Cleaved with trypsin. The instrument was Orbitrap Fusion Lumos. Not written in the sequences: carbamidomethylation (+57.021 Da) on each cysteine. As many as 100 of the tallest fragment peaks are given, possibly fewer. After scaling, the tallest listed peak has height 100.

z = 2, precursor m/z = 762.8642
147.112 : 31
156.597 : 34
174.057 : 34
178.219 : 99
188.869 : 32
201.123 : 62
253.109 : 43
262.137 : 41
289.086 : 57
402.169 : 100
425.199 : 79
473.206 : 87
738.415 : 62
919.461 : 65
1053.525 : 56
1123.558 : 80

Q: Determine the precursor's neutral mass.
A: Multiplying (m/z − 1.00728) by 2 gives a neutral mass of 1523.714 Da.

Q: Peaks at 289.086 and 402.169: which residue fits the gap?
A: The distance between the peaks is 113.083, which fits the residue mass of leucine or isoleucine (L/I), 113.084.

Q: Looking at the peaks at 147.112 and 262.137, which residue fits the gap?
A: The spacing of 115.025 matches aspartate (D), whose residue mass is 115.027.

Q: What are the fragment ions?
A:
  147.112 y1
  262.137 y2
  425.199 y3
  738.415 y6
  1123.558 y10
  174.057 b1
  289.086 b2
  402.169 b3
  473.206 b4
  201.123 internal IS

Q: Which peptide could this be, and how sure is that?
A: [Acetyl]-MDLAANEISIYDK
Match probability: 0.99

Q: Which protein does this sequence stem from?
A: Bombesin receptor-activated protein C6orf89 (C6orf89, Q6UWU4), residues 1 to 13.

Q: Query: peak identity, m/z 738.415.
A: That peak, m/z 738.415, is y6: the last 6 residues (ISIYDK), charge 1+.

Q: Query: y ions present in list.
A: y1, y2, y3, y6 and y10.